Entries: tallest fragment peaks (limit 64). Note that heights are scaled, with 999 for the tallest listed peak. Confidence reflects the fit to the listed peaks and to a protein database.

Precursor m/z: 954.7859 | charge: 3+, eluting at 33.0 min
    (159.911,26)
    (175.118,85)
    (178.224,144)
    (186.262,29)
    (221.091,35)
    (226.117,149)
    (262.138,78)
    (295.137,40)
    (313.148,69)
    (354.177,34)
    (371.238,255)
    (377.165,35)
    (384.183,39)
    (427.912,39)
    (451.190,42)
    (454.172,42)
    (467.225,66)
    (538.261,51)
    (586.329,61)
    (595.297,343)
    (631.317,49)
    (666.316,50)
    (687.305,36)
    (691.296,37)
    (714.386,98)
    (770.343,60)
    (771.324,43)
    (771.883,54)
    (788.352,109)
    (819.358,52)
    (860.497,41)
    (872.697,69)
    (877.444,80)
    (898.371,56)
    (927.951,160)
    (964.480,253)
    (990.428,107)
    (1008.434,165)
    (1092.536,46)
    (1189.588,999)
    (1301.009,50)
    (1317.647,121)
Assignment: GYPSGPQTGYPTNGPAGAPQSYQSQPVR
Probability correct: 99%
Other contenders: none found
Share of listed intensity explained: 82%
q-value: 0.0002
Order not fixed by the main ion series: G1-Y2, P3-Q7, G9-Y10, P11-N13, G14-A16, G17-A18, S24-Q25, P26-V27
Peaks accounted for: 175.118 is y1, 221.091 is b2, 226.117 is internal PQ, 295.137 is internal PTN-H2O, 313.148 is internal PTN, 354.177 is internal GAPQ, 371.238 is y3, 384.183 is internal GPQT, 467.225 is internal PSGPQ, 538.261 is y9-NH3++, 586.329 is y5, 595.297 is y10++, 687.305 is b7, 691.296 is internal PQSYQS, 714.386 is y6, 770.343 is b8-H2O, 771.324 is b8-NH3, 771.883 is y15++, 788.352 is b8, 877.444 is y7, 927.951 is y18++, 964.480 is y8, 990.428 is b10-H2O, 1008.434 is b10, 1092.536 is y9, 1189.588 is y10, 1317.647 is y12

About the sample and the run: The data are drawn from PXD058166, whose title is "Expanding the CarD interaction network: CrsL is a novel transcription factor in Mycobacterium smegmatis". The biological source of the sample is Mycolicibacterium smegmatis. Experimental condition: material: cells; genotype: CarD-FLAG; treatment: anhydrotetracycline induction; dose: 1 ng/mL anhydrotetracycline; time: stationary phase (24 h); medium: Middlebrook 7H9 with 0.2% glycerol and 0.05% Tween 80; extract: anti-FLAG immunoprecipitation eluate. The protease used was trypsin. Peptides were fragmented with HCD and the spectra were recorded on Orbitrap Fusion Lumos.